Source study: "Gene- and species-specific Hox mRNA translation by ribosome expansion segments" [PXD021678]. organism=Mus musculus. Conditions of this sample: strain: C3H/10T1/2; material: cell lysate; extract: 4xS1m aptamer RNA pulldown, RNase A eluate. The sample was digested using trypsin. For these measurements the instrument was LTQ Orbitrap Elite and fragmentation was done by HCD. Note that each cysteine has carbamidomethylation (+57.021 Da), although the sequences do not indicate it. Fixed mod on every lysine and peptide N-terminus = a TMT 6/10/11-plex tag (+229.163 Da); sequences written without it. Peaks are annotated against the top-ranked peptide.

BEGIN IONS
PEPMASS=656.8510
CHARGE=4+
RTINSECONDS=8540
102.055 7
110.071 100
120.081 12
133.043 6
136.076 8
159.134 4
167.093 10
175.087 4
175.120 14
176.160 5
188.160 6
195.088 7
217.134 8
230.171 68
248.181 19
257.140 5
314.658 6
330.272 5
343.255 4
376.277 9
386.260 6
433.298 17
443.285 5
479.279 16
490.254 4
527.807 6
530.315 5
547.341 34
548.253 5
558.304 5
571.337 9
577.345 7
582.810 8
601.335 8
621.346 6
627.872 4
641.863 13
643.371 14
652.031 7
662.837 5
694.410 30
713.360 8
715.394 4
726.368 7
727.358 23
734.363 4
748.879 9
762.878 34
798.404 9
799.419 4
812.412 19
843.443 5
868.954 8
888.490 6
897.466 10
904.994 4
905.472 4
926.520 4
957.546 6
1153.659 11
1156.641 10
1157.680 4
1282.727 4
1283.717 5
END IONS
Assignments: 376.277: y1 +K, 433.298: y2 +G, 547.341: y3 +N, 694.410: y4 +F, 888.490: y6 +GH, 490.254: b2 +ME, 662.837: b7 2+, 727.358: b8 2+ +E, 762.878: b9 2+ +A, 812.412: b10 2+ +V, 868.954: b11 2+ +I, 897.466: b12 2+ +G, 530.315: y3-NH3, 641.863: y10-H2O 2+, 167.093: internal GH-CO, 195.088: internal GH, 102.055: imm E, 110.071: imm H, 120.081: imm F, 133.043: imm C(cam), 230.171: tag ion
Proposed sequence: MESTEKCEAVIGHFNGK - 99%
Mods: only the fixed ones
Chemical formula: C105[13C]12H189N26[15N]3O34S2
Mass error: +1.6 ppm
Intensity explained: 59%
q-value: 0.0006
Observed mass: 2623.375 Da
Order not fixed by the main ion series: M1-E2, S3-C7